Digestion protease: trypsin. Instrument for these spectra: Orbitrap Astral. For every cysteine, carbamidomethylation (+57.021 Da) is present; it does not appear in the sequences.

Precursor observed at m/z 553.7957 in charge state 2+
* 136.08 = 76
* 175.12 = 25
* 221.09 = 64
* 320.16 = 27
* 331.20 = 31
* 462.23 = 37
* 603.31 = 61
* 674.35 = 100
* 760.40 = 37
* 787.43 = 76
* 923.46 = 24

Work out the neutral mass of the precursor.
The calculation (m/z − 1.00728) × 2 returns 1105.577 Da.

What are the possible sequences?
YGVIAGEEIR
Probability: 99%

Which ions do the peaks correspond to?
y1 (175.12), y5 (603.31), y6 (674.35), y7 (787.43), b2 (221.09), b3 (320.16), Y immonium (136.08)

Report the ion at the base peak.
mz=674.35; ion=y6; description=the last 6 residues (AGEEIR), charge 1+

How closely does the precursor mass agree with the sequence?
Expected m/z 553.7957; deviation +0.1 ppm.

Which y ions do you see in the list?
y1, y5, y6 and y7.

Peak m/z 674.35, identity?
The signal at m/z 674.35 is annotated y6: the last 6 residues (AGEEIR), charge 1+.